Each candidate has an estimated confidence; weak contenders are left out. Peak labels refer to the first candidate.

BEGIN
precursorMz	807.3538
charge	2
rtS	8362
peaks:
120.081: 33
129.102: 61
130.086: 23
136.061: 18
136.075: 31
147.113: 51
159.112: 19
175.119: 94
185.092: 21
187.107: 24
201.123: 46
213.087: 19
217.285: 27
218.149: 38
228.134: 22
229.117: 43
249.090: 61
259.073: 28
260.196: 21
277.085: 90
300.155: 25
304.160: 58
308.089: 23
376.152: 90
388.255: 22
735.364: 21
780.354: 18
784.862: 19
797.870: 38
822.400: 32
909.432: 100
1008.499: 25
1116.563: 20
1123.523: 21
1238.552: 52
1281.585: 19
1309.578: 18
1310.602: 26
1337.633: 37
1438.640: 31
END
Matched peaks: {"129.102": "y1-18", "130.086": "y1-17", "147.113": "y1", "159.112": "internal-VS-28", "187.107": "internal-VS", "201.123": "y2-17", "213.087": "b2-64", "218.149": "y2", "229.117": "internal-EV", "249.090": "a2", "259.073": "b2-18", "277.085": "b2", "300.155": "internal-EAV", "376.152": "b3", "388.255": "y4", "735.364": "y7", "822.400": "y8", "909.432": "y9", "1008.499": "y10", "1123.523": "y11", "1238.552": "y12", "1337.633": "y13"}
Rank 1: M(ox)EVDDVSSSMEAVAK
Probability: 0.99
Calculated monoisotopic mass: 1612.6960 Da
Precursor mass error: -1.9 ppm
Share of listed intensity explained: 63%
Bond coverage: 10 of 14
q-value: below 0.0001
Source protein: Myosin heavy chain, fast skeletal muscle (myhb, F1QVX3)
Protein positions: 1228-1242
Order not fixed by the main ion series: M1-E2, S9-E11, A12-V13

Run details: Organism(s): Danio rerio. Digest: trypsin. Instrument of acquisition: Q Exactive.